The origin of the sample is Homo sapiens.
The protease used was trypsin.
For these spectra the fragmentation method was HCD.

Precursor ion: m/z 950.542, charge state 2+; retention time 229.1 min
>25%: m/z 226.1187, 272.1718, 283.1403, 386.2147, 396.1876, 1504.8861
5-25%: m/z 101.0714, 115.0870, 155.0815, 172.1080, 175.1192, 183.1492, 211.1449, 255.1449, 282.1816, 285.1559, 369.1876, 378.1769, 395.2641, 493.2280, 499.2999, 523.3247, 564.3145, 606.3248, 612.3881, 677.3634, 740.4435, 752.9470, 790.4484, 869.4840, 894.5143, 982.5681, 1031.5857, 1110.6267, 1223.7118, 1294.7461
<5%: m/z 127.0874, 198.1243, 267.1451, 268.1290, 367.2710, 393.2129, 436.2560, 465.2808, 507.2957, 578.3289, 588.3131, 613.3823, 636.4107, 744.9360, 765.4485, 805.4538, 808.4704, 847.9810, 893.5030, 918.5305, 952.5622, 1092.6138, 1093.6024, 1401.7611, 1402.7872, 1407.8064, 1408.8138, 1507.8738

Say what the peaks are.
y1 175.1192, y2 272.1718, y3 386.2147, y4 499.2999, y5 612.3881, y6 740.4435, y7 869.4840, y8 982.5681, y9 1110.6267, y10 1223.7118, y11 1294.7461, y13 1504.8861, y13²⁺ 752.9470, b3 268.1290, b4 396.1876, b6 606.3248, b7 677.3634, b8 790.4484, b10 1031.5857, y2-NH3 255.1449, y3-NH3 369.1876, y9-H2O 1092.6138, y9-NH3 1093.6024, b4-H2O 378.1769, b6-H2O 588.3131, a6 578.3289, int GP-CO 127.0874, int GP 155.0815, int PL-CO 183.1492, int PQ-CO 198.1243, int PL 211.1449, int PQ 226.1187, int PLA 282.1816, int GPQ 283.1403, int PLAL 395.2641, int PQPL 436.2560, int PQPLA 507.2957, int PLALQ 523.3247, int PLALQL 636.4107, imm. Q 101.0714

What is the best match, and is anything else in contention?
(+42.01)-AGPQPLALQLEQLLNPR - high

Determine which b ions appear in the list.
b3, b4, b6, b7, b8 and b10.

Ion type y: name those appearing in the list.
y1, y2, y3, y4, y5, y6, y7, y8, y9, y10, y11 and y13.

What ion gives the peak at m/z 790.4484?
m/z 790.4484 is assigned as b8, that is, the first 8 residues (AGPQPLAL), charge 1+.

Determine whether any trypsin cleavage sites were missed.
Zero.